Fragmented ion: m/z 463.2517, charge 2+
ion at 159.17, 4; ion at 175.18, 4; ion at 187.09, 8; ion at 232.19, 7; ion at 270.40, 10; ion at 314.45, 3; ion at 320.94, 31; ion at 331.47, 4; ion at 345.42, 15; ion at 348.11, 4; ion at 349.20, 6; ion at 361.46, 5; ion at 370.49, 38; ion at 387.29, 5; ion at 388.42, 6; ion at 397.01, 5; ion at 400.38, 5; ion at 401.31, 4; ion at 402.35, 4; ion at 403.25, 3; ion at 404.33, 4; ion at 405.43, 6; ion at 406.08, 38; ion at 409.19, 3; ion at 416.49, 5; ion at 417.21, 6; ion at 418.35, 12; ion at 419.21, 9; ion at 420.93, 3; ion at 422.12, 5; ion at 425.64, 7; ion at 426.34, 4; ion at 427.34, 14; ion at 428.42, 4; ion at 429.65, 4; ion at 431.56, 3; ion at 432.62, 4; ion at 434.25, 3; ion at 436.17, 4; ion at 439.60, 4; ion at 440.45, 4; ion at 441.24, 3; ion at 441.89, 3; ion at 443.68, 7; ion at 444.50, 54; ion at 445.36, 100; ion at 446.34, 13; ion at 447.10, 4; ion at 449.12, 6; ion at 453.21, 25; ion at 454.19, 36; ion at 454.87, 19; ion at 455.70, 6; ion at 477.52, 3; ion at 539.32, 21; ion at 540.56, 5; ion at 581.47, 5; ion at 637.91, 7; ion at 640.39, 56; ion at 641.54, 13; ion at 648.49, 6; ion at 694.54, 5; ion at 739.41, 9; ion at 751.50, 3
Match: DAVTH[Carbamidomethyl]IGR 0.90
Mods: carbamidomethylation on H5
Theoretical neutral mass: 924.4777 Da
Mass error: +12.0 ppm
Matched intensity: 41%
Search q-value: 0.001
Species: Mus musculus
Order taken from the database: none
Marked peaks: y1 +R (175.18) | y2 +G (232.19) | y3 +I (345.42) | y4 +H[Carbamidomethyl] (539.32) | y4++ (270.40) | y5 +T (640.39) | y5++ (320.94) | y6 +V (739.41) | y6++ (370.49) | y7++ +A (406.08) | b2 +DA (187.09) | b4 +VT (387.29) | b7 +H[Carbamidomethyl]IG (751.50) | a2 (159.17) | precursor-H2O++ (454.19) | y5 M+1 (641.54)

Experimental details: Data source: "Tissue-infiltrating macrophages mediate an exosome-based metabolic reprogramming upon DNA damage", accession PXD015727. Material from Mus musculus was analysed. Sample conditions: run type: fraction series; material: bone marrow-derived macrophage conditioned medium; medium: serum-free medium; time: 24 hours culture; extract: SDS-PAGE gel slices, in-gel trypsin digest. The protein sample was treated with trypsin for digestion. Data acquired on LTQ Orbitrap. MS2 resolution: low (0.5 m/z tolerance).